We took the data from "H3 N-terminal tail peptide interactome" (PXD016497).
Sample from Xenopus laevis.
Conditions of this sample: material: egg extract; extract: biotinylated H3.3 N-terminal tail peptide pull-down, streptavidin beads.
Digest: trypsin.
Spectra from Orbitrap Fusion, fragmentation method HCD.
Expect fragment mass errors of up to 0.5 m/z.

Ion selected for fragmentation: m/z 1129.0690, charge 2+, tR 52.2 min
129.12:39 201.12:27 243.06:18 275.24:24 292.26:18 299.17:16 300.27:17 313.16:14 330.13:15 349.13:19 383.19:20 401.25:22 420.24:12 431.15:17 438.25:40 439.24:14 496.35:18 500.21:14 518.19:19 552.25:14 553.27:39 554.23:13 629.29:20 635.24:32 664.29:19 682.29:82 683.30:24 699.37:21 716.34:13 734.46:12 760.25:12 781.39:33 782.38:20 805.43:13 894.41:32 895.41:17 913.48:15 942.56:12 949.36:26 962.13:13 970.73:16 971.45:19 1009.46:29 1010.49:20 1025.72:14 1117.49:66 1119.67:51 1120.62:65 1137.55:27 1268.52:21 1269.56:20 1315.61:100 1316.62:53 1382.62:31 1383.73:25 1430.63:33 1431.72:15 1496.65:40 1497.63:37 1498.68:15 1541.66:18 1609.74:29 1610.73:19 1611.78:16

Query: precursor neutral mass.
Neutral mass: 2256.123 Da; formula: (m/z − 1.00728) × 2.

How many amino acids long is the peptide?
Residue count: 23.

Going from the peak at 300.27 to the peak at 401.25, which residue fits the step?
The observed gap, 100.98, agrees with the residue mass of threonine (T), 101.05.

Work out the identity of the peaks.
349.13: y3 +SDK
420.24: y4 +A
635.24: y6 +NT
734.46: y7 +V
805.43: y8 +A
949.36: y10 +GS
1117.49: y12 +PA
1315.61: y14 +PT
1430.63: y15 +D
201.12: b2 +SL
300.27: b3 +V
401.25: b4 +T
699.37: b7 +LNA
942.56: b9 +QD
129.12: y1-H2O
1541.66: y16-NH3
383.19: b4-H2O
496.35: b5-H2O
682.29: b7-NH3
1119.67: precursor-H2O²⁺
683.30: b7-NH3+i
1316.62: y14+i
1431.72: y15+i

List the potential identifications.
SLVTLNAQDPTPAGSAVNTASDK (prob. 99%)

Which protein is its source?
Valine--tRNA ligase (XELAEV_18039217mg, A0A974C749), residues 1165 to 1187 (not unique: other genes encoding it, 1).

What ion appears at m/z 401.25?
The peak at m/z 401.25 belongs to b4, i.e. the first 4 residues (SLVT), charge 1+.

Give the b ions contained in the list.
b2, b3, b4, b7 and b9.

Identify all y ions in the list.
y3, y4, y6, y7, y8, y10, y12, y14 and y15.